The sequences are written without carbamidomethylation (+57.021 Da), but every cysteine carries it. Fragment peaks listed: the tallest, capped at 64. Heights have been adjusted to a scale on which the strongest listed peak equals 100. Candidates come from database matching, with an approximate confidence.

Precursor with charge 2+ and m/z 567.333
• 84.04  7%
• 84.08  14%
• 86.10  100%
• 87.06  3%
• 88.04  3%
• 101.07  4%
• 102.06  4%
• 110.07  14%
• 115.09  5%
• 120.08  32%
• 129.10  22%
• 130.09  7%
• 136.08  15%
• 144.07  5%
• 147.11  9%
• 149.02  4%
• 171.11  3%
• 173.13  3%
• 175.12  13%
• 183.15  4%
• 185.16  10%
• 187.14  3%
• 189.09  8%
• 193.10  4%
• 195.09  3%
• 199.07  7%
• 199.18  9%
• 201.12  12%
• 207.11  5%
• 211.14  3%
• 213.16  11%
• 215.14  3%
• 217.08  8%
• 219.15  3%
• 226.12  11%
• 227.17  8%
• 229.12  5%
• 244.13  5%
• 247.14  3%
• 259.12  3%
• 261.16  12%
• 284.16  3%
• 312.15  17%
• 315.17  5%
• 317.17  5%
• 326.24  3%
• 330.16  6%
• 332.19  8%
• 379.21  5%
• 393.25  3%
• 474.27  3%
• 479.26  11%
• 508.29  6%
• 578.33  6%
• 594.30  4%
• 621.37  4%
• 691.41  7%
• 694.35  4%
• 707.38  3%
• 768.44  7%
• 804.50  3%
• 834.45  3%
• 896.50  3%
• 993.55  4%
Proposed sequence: DTLLLVFANK (almost certain)
Cleavages seen: 8 of 9 | Species: Schistosoma mansoni
Labelled peaks: 84.08 -> imm(K-NH3), 86.10 -> imm(L/I), 87.06 -> imm(N), 88.04 -> a1, 120.08 -> imm(F), 129.10 -> y1-H2O, 130.09 -> y1-NH3, 147.11 -> y1, 185.16 -> LV-CO internal, 187.14 -> TL-CO internal, 189.09 -> a2, 199.07 -> b2-H2O, 199.18 -> LL-CO internal, 213.16 -> LV internal, 215.14 -> TL internal, 217.08 -> b2, 219.15 -> VF-CO internal, 227.17 -> LL internal, 244.13 -> y2-NH3, 247.14 -> VF internal, 261.16 -> y2, 312.15 -> b3-H2O, 315.17 -> y3-NH3, 326.24 -> LLV internal, 330.16 -> b3, 332.19 -> y3, 479.26 -> y4, 578.33 -> y5, 691.41 -> y6, 804.50 -> y7
Further peaks fit a co-eluting peptide: GHGQTLLPQFLGLYR/3 at m/z 567.31, with 175.12 -> y1, 195.09 -> b2, 508.29 -> y4, 594.30 -> b6, 621.37 -> y5, 707.38 -> b7, 768.44 -> y6, 896.50 -> y7, 993.55 -> y8

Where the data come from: Material from Schistosoma mansoni was analysed. Conditions of this sample: material: male head; time: adult, 45 days after mouse infection; sex: male. Enzyme used for proteolysis: trypsin.